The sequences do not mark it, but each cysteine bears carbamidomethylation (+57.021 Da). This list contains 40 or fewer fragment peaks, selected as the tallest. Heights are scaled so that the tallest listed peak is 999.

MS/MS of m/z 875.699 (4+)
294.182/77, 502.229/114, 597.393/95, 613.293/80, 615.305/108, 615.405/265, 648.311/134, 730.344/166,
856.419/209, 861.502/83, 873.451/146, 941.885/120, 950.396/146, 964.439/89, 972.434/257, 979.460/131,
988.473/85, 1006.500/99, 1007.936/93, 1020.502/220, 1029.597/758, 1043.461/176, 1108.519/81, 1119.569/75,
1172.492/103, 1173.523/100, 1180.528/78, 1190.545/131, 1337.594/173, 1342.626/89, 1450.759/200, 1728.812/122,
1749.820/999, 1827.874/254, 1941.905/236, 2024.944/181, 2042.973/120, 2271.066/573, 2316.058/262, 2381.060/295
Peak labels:
y9+	861.502
y11+	1029.597
b5+	648.311
b15+	1728.812
b16+	1827.874
b17+	1941.905
b18+	2042.973
b20+	2271.066
b18-H2O+	2024.944
Proposed peptide: RTQFDPLAEFEHEAGVNTLDLSPAGTLLATGTK [0.90]
Chemical formula: C154H243N41O52
Calculated monoisotopic mass: 3498.7631 Da
Intensity explained: 32%
Protein's organism: Danio rerio
Precursor neutral mass: 3498.767 Da

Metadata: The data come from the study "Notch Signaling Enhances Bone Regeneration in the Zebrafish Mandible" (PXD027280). Sample from Danio rerio. Sample details: material: regenerating mandible tissue. The digesting enzyme was trypsin. MS/MS acquired on Q Exactive HF. Where isotope peaks gave a fragment's charge, it was converted to its singly charged m/z.